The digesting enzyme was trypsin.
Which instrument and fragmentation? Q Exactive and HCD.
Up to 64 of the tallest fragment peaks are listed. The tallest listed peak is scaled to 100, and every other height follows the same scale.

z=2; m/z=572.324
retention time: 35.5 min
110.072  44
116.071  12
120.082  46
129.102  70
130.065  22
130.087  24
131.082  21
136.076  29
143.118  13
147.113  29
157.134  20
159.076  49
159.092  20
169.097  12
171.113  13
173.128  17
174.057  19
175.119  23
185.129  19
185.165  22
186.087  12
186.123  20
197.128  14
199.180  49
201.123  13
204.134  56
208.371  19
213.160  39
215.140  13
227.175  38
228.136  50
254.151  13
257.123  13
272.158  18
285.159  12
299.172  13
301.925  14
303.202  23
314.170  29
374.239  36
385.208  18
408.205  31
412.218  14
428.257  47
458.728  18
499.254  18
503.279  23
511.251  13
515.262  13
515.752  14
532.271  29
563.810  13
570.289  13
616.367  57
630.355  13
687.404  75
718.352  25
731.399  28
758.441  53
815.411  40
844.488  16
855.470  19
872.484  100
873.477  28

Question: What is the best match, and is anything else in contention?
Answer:
  TGINAALEAVGK (confidence 99%)

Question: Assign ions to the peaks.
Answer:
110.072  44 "unknown"
116.071  12 "unknown"
120.082  46 "unknown"
129.102  70 "y1-H2O"
130.065  22 "unknown"
130.087  24 "y1-NH3"
131.082  21 "a2"
136.076  29 "unknown"
143.118  13 "unknown"
147.113  29 "y1"
157.134  20 "unknown"
159.076  49 "b2"
159.092  20 "unknown"
169.097  12 "unknown"
171.113  13 "unknown"
173.128  17 "unknown"
174.057  19 "unknown"
175.119  23 "unknown"
185.129  19 "unknown"
185.165  22 "unknown"
186.087  12 "unknown"
186.123  20 "y2-H2O"
197.128  14 "unknown"
199.180  49 "unknown"
201.123  13 "unknown"
204.134  56 "y2"
208.371  19 "unknown"
213.160  39 "unknown"
215.140  13 "unknown"
227.175  38 "unknown"
228.136  50 "internal AVG"
254.151  13 "b3-H2O"
257.123  13 "internal NAA"
272.158  18 "b3"
285.159  12 "unknown"
299.172  13 "internal INA"
301.925  14 "unknown"
303.202  23 "y3"
314.170  29 "internal ALE"
374.239  36 "y4"
385.208  18 "internal AALE"
408.205  31 "unknown"
412.218  14 "unknown"
428.257  47 "unknown"
458.728  18 "unknown"
499.254  18 "unknown"
503.279  23 "y5"
511.251  13 "b6-NH3"
515.262  13 "unknown"
515.752  14 "unknown"
532.271  29 "unknown"
563.810  13 "p-NH3 2+"
570.289  13 "unknown"
616.367  57 "y6"
630.355  13 "unknown"
687.404  75 "y7"
718.352  25 "unknown"
731.399  28 "unknown"
758.441  53 "y8"
815.411  40 "unknown"
844.488  16 "unknown"
855.470  19 "unknown"
872.484  100 "y9"
873.477  28 "unknown"